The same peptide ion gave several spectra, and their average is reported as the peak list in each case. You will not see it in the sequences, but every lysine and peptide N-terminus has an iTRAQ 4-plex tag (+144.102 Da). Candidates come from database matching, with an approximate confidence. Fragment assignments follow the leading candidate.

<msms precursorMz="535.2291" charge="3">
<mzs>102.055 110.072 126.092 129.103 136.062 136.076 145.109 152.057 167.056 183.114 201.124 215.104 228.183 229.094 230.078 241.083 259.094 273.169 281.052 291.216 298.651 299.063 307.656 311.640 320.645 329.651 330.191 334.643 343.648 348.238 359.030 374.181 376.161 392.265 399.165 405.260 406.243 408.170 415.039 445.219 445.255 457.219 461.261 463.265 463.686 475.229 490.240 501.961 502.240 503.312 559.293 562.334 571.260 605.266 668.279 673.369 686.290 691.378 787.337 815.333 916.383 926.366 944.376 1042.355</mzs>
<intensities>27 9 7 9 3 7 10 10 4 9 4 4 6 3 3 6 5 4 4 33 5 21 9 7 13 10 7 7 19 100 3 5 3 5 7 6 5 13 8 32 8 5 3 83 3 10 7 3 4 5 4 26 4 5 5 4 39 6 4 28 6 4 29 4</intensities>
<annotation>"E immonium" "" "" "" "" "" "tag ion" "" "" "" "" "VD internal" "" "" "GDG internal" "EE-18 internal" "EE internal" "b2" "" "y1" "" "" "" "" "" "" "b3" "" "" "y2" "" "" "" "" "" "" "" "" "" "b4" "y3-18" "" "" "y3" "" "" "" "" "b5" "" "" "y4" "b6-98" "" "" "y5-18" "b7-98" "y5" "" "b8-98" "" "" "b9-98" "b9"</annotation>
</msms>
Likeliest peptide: GAGDGS(ph)DEEVDGK - 0.99
Mods: phosphorylation on S6
Chemical formula: C55[13C]6H99N16[15N]2O30P
Theoretical neutral mass: 1602.6654 Da
Matched intensity: 62%

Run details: The sample material stems from Plasmodium falciparum. Tandem mass spectra were obtained by HCD.